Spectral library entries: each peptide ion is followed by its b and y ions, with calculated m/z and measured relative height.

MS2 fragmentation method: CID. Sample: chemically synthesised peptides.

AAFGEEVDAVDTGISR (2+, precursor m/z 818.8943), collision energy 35
262.151 9 y2
290.150 1 b3
347.171 2 b4
375.235 4 y3
432.257 16 y4
476.214 6 b5
516.770 3 y10^2+
533.304 41 y5
605.257 14 b6
648.331 100 y6
674.323 3 y13^2+
704.325 32 b7
747.400 71 y7
783.376 3 y15^2+
890.389 28 b9
933.464 98 y9
989.457 52 b10
1032.532 43 y10
1104.484 12 b11
1161.575 28 y11
1205.532 10 b12
1262.554 3 b13
1290.617 6 y12
1347.639 11 y13
1375.638 11 b14
1462.670 3 b15

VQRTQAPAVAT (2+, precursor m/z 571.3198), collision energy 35
191.103 4 y2
228.134 2 b2
384.235 3 b3
426.738 11 b8^2+
457.756 2 y9^2+
458.261 21 y5
476.272 84 b9^2+
485.283 2 b4
511.791 100 b10^2+
521.786 2 y10^2+
529.298 6 y6
613.342 7 b5
684.379 28 b6
758.404 2 y8
852.469 10 b8
914.505 4 y9
951.537 23 b9
1022.574 2 b10

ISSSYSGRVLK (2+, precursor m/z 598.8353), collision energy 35
201.123 5 b2
260.197 5 y2
288.155 2 b3
330.214 1 y6^2+
359.265 2 y3
375.187 2 b4
411.745 4 y7^2+
419.706 1 b8^2+
455.261 13 y8^2+
469.241 7 b9^2+
498.777 60 y9^2+
515.366 4 y4
525.783 20 b10^2+
538.251 5 b5
542.293 100 y10^2+
572.388 21 y5
659.420 35 y6
822.483 42 y7
838.405 5 b8
909.515 16 y8
937.474 19 b9
996.547 20 y9
1050.558 34 b10
1083.579 9 y10

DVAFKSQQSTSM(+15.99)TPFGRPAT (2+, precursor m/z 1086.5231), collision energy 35
433.208 9 b4
444.257 3 y4
501.278 16 y5
561.303 5 b5
648.346 15 y6
714.327 1 b13^2+
745.399 100 y7
776.394 11 b7
806.375 2 y15^2+
836.388 3 b15^2+
846.447 39 y8
870.423 29 y16^2+
904.452 12 b8
942.949 59 b17^2+
943.957 51 y17^2+
979.475 32 y18^2+
991.484 7 b9
993.482 14 y9
1026.994 34 b19^2+
1029.010 48 y19^2+
1092.532 2 b10
1179.564 5 b11
1181.562 22 y11
1268.594 51 y12
1326.599 7 b12
1396.653 26 y13
1427.647 21 b13
1524.700 17 b14
1611.743 64 y15
1671.768 8 b15
1728.790 2 b16
1739.838 6 y16
1884.891 3 b17
1886.906 1 y17

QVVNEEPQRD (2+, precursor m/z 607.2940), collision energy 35
228.134 7 b2
290.146 12 y2
327.203 9 b3
387.175 2 y6^2+
418.204 4 y3
441.246 5 b4
444.196 9 y7^2+
493.731 17 y8^2+
515.257 100 y4
540.775 33 b9^2+
543.265 10 y9^2+
570.288 15 b5
644.300 40 y5
699.331 15 b6
773.342 11 y6
887.385 31 y7
924.442 5 b8
986.454 25 y8

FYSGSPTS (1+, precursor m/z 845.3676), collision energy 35
304.150 100 y3
311.139 6 b2
391.182 9 y4
398.171 3 b3
448.204 8 y5
455.193 1 b4
535.236 54 y6
542.225 86 b5
639.277 7 b6
698.299 9 y7
740.325 40 b7

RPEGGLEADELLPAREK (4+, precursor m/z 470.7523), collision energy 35
249.127 2 b5^2+
254.161 7 b2
300.677 8 y5^2+
305.669 32 b6^2+
357.219 10 y6^2+
370.190 56 b7^2+
381.212 11 y10^3+
383.204 3 b3
405.709 27 b8^2+
413.761 11 y7^2+
424.226 13 y11^3+
440.225 3 b4
461.921 24 y12^3+
463.222 7 b9^2+
478.282 6 y8^2+
497.247 25 b5
499.935 2 y14^3+
527.744 5 b10^2+
535.796 44 y9^2+
542.949 3 y15^3+
571.314 100 y10^2+
575.300 2 y16^3+
584.286 4 b11^2+
600.346 14 y5
610.331 19 b6
635.836 98 y11^2+
640.828 2 b12^2+
692.378 3 y12^2+
739.373 6 b7
749.399 1 y14^2+

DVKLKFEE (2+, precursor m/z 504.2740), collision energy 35
148.060 1 y1
215.103 4 b2
228.644 3 b4^2+
277.103 5 y2
343.198 2 b3
397.226 43 y6^2+
424.171 5 y3
430.747 8 b7^2+
446.761 100 y7^2+
456.282 7 b4
552.266 9 y4
584.377 3 b5
665.350 32 y5
731.445 2 b6
793.445 21 y6
860.488 3 b7

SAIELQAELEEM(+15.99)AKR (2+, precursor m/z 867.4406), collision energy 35
401.203 22 b4
514.287 22 b5
521.286 22 y4
546.771 11 y9^2+
610.801 11 y10^2+
642.346 22 b6
650.329 56 y5
667.343 56 y11^2+
713.383 22 b7
731.864 56 y12^2+
779.372 56 y6
780.385 22 b14^2+
788.406 56 y13^2+
823.925 44 y14^2+
842.425 44 b8
892.456 56 y7
955.509 22 b9
1021.498 56 y8
1084.552 22 b10
1092.535 100 y9
1220.594 56 y10
1333.678 22 y11
1462.721 11 y12

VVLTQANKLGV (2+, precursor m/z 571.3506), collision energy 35
175.108 19 y2
199.144 21 b2
288.192 22 y3
301.187 2 y6^2+
312.228 20 b3
365.216 4 y7^2+
413.276 16 b4
415.740 5 y8^2+
416.287 16 y4
427.758 24 b8^2+
472.282 66 y9^2+
484.300 28 b9^2+
512.811 85 b10^2+
521.816 8 y10^2+
530.330 32 y5
541.334 30 b5
601.367 60 y6
612.372 16 b6
726.414 12 b7
729.425 26 y7
830.473 47 y8
854.509 62 b8
943.557 39 y9
967.594 100 b9
1024.615 25 b10
1042.625 3 y10

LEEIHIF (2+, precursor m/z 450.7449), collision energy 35
166.086 20 y1
243.134 49 b2
279.170 25 y2
311.663 2 b5^2+
368.205 14 b6^2+
372.177 11 b3
394.203 3 y6^2+
416.229 10 y3
485.261 3 b4
529.313 13 y4
622.320 9 b5
658.356 100 y5
735.404 29 b6
787.398 16 y6

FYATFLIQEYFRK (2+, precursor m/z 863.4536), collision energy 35
303.214 12 y2
311.139 16 b2
382.176 11 b3
435.727 4 y6^2+
450.282 17 y3
483.224 3 b4
613.346 40 y4
622.345 16 y9^2+
630.292 17 b5
672.869 65 y10^2+
708.388 71 y11^2+
742.388 52 y5
743.376 41 b6
789.919 23 y12^2+
790.401 28 b12^2+
856.460 4 b7
870.447 47 y6
983.531 100 y7
984.519 43 b8
1096.615 75 y8
1113.562 9 b9
1243.683 30 y9
1276.625 4 b10
1344.731 17 y10
1415.768 14 y11
1579.794 11 b12

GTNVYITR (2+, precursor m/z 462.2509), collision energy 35
159.076 5 b2
175.119 5 y1
273.119 19 b3
276.167 14 y2
372.188 40 b4
383.216 10 y6^2+
389.251 26 y3
433.740 10 y7^2+
535.251 10 b5
552.314 100 y4
648.335 5 b6
651.382 26 y5
749.383 2 b7
765.425 12 y6

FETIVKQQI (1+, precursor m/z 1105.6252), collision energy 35
378.166 8 b3
388.219 3 y3
491.250 11 b4
516.314 46 y4
590.318 25 b5
615.382 29 y5
718.413 11 b6
728.466 7 y6
829.514 36 y7
846.472 100 b7
958.557 2 y8
974.531 87 b8